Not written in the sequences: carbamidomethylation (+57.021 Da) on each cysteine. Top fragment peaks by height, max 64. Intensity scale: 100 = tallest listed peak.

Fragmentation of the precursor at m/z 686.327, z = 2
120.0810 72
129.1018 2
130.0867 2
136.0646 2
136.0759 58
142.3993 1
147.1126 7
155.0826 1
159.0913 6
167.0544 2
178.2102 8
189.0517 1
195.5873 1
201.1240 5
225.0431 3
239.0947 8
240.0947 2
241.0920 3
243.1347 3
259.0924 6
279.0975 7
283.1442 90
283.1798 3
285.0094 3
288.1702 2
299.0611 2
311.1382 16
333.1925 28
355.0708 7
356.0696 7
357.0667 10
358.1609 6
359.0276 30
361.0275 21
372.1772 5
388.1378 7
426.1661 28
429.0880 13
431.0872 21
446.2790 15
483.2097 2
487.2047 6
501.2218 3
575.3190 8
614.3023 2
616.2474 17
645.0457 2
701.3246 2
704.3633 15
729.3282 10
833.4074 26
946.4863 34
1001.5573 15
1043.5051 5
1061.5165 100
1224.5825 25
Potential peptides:
1) FYDLEEELWK [99%]
PTMs: none
Molecular formula: C66H90N12O20
Theoretical neutral mass: 1370.6394 Da
Intensity explained: 74%
Protein: Uncharacterized protein LOC113498483 isoform X4 (LOC113498483, A0A7E5W1A3)
Protein positions: 28-37
Measured neutral mass: 1370.639 Da
Peak identities: y8 (1061.5165) | a2 (283.1442) | immonium F (120.0810) | immonium Y (136.0759) | y7 (946.4863) | b3 (426.1661) | y2 (333.1925) | y6 (833.4074) | y9 (1224.5825) | b2 (311.1382) | y5 (704.3633) | y3 (446.2790) | y4 (575.3190) | YD internal (279.0975) | EEE internal (388.1378) | y1 (147.1126) | DLEE internal (487.2047) | EE internal (259.0924) | immonium W (159.0913) | DLE internal (358.1609) | LEE internal (372.1772) | y8-18 (1043.5051) | LEEE internal (501.2218) | LE internal (243.1347) | y1-17 (130.0867) | y1-18 (129.1018)

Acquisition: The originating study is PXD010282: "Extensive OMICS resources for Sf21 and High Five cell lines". The study covers Spodoptera frugiperda and Trichoplusia ni. Recorded for this sample: strain: High Five; material: cells; extract: tryptic peptides, high pH reversed-phase prefractionated; method: MaxQuant Andromeda peak list, HCD FTMS. Proteins were digested with trypsin. Fragments with a clear isotope pattern were recalculated as singly charged ions.